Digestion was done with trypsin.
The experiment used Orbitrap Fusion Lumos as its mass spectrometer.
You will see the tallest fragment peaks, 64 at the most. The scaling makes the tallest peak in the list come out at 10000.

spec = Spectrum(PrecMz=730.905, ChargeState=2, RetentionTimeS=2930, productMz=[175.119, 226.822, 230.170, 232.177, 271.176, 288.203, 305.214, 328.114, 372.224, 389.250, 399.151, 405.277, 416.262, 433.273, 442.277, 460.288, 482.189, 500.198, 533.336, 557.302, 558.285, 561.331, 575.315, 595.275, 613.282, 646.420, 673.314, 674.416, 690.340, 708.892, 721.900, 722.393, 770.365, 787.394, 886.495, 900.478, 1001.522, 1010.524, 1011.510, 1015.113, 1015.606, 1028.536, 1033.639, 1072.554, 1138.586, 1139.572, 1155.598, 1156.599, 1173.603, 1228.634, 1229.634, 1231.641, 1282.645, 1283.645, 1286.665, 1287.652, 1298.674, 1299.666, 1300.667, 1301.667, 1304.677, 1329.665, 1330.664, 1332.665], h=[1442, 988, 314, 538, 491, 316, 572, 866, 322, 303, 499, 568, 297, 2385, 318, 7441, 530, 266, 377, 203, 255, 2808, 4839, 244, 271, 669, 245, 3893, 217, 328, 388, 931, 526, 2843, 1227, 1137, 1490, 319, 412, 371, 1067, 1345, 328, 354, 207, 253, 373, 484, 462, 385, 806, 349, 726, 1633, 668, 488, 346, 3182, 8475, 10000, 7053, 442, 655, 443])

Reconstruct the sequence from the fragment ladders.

The precursor's neutral mass is 1459.795 Da, given m/z 730.905 and charge 2+.

Reading the y ions from the C-terminus, with water plus a proton (19.018) as the start:
y1 175.119: +156.101 = R
y2 288.203: +113.084 = L/I
y3 389.250: +101.047 = T
y4 460.288: +71.038 = A
y5 575.315: +115.027 = D
y6 690.340: +115.025 = D
y7 787.394: +97.054 = P
y8 900.478: +113.084 = L/I
y9 1028.536: +128.058 = Q
Last y ion to MH+: 432.27 = Q with the terminal +304.21

Stepping through the b ions from the N-terminus, beginning from a proton (1.007):
b1 433.273: +432.266 = Q with the terminal +304.21
b2 561.331: +128.058 = Q
b3 674.416: +113.085 = L/I
b5 886.495: +212.079 = a gap that may be D + P (this step gives no order)
b6 1001.522: +115.027 = D
b7 1072.554: +71.032 = A
b8 1173.603: +101.049 = T
Last b -> MH+ - H2O (whole peptide): 269.19 = a gap that may be L/I + R (this step gives no order)

The assignment is (+304.21)-QQLPDDATLR, and calculation gives its mass as 1459.796 Da. These steps cannot tell L from I.

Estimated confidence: 99%
Annotated peaks:
460.288 → y4
575.315 → y5
674.416 → b3
787.394 → y7
561.331 → b2
433.273 → b1
1001.522 → b6
175.119 → y1
1028.536 → y9
886.495 → b5
900.478 → y8
722.393 → prec-NH3++
328.114 → internal PDD
646.420 → a3
305.214 → tag ion
405.277 → a1
770.365 → y7-NH3
399.151 → internal PDDA
271.176 → y2-NH3
1156.599 → b8-H2O M+1
1173.603 → b8
1011.510 → y9-NH3
721.900 → prec-H2O++
533.336 → a2
1155.598 → b8-H2O
1072.554 → b7
372.224 → y3-NH3
1010.524 → y9-H2O
442.277 → y4-H2O
288.203 → y2
389.250 → y3
613.282 → internal PDDATL
500.198 → internal PDDAT
558.285 → y5-NH3
673.314 → y6-NH3
690.340 → y6
557.302 → y5-H2O